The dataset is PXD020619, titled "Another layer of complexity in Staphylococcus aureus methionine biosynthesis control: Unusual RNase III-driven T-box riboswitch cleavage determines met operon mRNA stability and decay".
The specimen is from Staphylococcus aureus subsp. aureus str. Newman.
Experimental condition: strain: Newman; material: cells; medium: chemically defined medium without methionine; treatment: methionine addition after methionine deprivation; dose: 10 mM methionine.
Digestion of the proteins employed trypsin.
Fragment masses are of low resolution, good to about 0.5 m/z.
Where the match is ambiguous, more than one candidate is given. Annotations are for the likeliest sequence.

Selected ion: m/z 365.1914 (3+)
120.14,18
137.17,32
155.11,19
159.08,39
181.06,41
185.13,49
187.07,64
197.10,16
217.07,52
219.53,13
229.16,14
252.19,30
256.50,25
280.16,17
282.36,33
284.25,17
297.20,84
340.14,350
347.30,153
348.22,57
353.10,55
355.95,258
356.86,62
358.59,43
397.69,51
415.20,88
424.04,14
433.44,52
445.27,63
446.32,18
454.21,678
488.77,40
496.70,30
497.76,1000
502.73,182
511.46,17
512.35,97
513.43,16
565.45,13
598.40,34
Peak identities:
y(5)²⁺	340.14
y(6)²⁺	397.69
y(7)²⁺	454.21
y(8)²⁺	497.76
b(2)	187.07
b(4)	415.20
y(1)-H2O	137.17
b(5)-H2O	512.35
a(2)	159.08
b(5)-H2O iso1	513.43
Candidate sequences: {"VSIDDR[Label:13C(6)15N(4)]NEK[Label:13C(6)15N(2)]": "99%"}
Mods: a heavy SILAC label on R6 and a heavy SILAC label on K9
Molecular formula: C31[13C]12H74N8[15N]6O18
Monoisotopic mass: 1092.5530 Da
Precursor mass error: -0.6 ppm
Intensity explained: 61%
Order not shown by the fragments: D5-K9